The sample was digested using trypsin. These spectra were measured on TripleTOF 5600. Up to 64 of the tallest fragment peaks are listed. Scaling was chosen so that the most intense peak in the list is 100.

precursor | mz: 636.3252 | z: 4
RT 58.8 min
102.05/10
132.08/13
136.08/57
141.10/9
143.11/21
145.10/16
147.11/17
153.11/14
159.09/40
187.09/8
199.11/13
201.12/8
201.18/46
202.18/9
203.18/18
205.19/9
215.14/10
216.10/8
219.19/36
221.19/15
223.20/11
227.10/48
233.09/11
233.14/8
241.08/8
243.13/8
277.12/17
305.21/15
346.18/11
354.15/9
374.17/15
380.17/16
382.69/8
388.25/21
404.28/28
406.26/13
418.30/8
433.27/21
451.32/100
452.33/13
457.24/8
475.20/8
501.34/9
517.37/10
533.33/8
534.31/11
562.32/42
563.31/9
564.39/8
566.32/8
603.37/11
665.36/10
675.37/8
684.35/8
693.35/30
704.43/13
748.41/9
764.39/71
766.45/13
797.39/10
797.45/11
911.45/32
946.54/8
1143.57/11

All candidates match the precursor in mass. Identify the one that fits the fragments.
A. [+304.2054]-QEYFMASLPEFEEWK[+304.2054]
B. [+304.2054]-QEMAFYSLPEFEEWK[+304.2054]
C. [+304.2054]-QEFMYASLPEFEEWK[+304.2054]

B = [+304.2054]-QEMAFYSLPEFEEWK[+304.2054]. Matched ions (b and y): 4 for A, 7 for B and 4 for C.

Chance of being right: 0.99
Assignments:
102.05 → immonium E
136.08 → immonium Y
159.09 → immonium W
374.17 → internal-PEF
433.27 → b1+
451.32 → y1+
534.31 → a2+
562.32 → b2+
665.36 → a3+
693.35 → b3+
764.39 → b4+
766.45 → y3+
911.45 → b5+